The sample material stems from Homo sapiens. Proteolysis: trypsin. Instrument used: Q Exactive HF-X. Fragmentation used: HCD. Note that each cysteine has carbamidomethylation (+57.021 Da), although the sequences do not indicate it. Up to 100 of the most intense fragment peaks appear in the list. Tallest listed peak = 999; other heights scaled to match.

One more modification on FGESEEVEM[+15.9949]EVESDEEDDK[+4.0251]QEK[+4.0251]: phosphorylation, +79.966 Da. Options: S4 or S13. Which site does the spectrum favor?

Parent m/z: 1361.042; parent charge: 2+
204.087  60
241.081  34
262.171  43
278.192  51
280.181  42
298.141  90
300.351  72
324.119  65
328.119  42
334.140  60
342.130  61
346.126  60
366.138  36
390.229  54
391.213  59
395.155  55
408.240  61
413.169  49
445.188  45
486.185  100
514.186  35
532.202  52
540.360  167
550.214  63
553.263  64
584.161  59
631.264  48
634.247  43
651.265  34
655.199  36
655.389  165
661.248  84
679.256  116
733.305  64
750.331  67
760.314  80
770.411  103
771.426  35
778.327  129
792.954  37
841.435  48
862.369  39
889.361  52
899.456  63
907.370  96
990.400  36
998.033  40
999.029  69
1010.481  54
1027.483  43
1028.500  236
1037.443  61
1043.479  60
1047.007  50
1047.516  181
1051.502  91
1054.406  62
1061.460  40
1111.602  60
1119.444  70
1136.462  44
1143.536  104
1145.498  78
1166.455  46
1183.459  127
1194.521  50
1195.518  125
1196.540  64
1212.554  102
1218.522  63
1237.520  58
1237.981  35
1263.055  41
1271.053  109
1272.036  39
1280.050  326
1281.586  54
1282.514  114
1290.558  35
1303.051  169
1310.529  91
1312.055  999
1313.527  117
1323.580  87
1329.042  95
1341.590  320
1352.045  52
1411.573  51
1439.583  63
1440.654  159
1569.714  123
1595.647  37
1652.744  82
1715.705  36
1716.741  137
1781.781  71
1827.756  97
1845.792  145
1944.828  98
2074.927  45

Assigned site S13: FGESEEVEM[+15.9949]EVES[+79.9663]DEEDDK[+4.0251]QEK[+4.0251]. A fit to b(6) at 679.256, b(7) at 778.327 and b(10) at 1183.459 is obtained with S13 and not with S4.

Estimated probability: 99%
Peaks accounted for: 1312.055 parent-H3PO4++ | 1341.590 y(11)-H3PO4 | 1028.500 y(8) | 540.360 y(4) | 655.389 y(5) | 1440.654 y(12)-H3PO4 | 1845.792 y(15)-H3PO4 | 1716.741 y(14)-H3PO4 | 778.327 b(7) | 1183.459 b(10) | 1569.714 y(13)-H3PO4 | 679.256 b(6) | 1282.514 b(11) | 1143.536 y(9) | 770.411 y(6) | 1212.554 y(10)-H3PO4 | 1944.828 y(16)-H3PO4 | 907.370 b(8) | 1329.042 parent-CH4SO++ | 1310.529 y(10) | 661.248 b(6)-H2O | 760.314 b(7)-H2O | 1145.498 y(19)-H3PO4++ | 1119.444 b(10)-CH4SO | 750.331 a(7) | 1218.522 b(11)-CH4SO | 1439.583 y(11) | 899.456 y(7) | 550.214 b(5) | 1054.406 b(9) | 408.240 y(3) | 1037.443 y(17)-H3PO4++ | 346.126 int. ESE | 334.140 b(3) | 391.213 y(3)-NH3 | 390.229 y(3)-H2O | 1010.481 y(8)-H2O | 1352.045 parent-H2O++ | 532.202 b(5)-H2O | 889.361 b(8)-H2O | 1411.573 b(12) | 262.171 y(2)-H2O | 280.181 y(2) | 990.400 b(9)-CH4SO | 651.265 a(6)